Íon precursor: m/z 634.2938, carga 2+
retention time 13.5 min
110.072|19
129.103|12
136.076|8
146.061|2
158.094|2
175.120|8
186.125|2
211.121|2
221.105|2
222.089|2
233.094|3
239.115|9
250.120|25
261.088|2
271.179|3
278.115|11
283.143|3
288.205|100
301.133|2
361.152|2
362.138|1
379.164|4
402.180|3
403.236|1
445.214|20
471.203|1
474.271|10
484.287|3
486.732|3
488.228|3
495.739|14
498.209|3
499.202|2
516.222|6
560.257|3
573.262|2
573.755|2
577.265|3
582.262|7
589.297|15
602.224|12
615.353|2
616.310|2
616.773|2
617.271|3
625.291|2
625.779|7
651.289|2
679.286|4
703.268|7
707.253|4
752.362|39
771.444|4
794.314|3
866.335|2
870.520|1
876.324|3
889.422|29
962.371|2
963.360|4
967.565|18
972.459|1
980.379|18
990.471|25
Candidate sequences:
  NYTHYDADIR, 99%
Mods: none
Calculated monoisotopic mass: 1266.5629 Da
Error: +8.0 ppm
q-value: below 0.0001
Fragment ions: 175.120: y1; 288.205: y2; 403.236: y3; 474.271: y4; 589.297: y5; 752.362: y6; 889.422: y7; 445.214: y7++; 990.471: y8; 495.739: y8++; 577.265: y9++; 278.115: b2; 379.164: b3; 516.222: b4; 679.286: b5; 794.314: b6; 980.379: b8; 158.094: y1-NH3; 271.179: y2-NH3; 972.459: y8-H2O; 486.732: y8-H2O++; 261.088: b2-NH3; 361.152: b3-H2O; 362.138: b3-NH3; 498.209: b4-H2O; 962.371: b8-H2O; 963.360: b8-NH3; 250.120: a2; 488.228: a4; 651.289: a5; 625.291: precursor-H2O++; 625.779: precursor-NH3++; 211.121: int. TH-CO; 221.105: int. TH-H2O; 239.115: int. TH; 301.133: int. HY; 402.180: int. YTH; 110.072: H immonium; 136.076: Y immonium

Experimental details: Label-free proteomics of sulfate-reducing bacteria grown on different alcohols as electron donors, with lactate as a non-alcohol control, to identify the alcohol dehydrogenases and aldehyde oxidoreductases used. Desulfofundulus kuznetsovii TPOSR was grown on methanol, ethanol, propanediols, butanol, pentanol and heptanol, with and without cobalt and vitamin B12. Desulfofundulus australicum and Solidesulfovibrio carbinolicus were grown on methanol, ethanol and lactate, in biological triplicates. Experimental condition: material: cells; genotype: wild type; treatment: electron donor: ethanol; dose: 20 mM; medium: sulfate basal medium with cobalt and vitamin B12; time: mid-exponential phase. Digestion was done with trypsin. Tandem mass spectra were obtained on Orbitrap Exploris 480 by means of HCD fragmentation.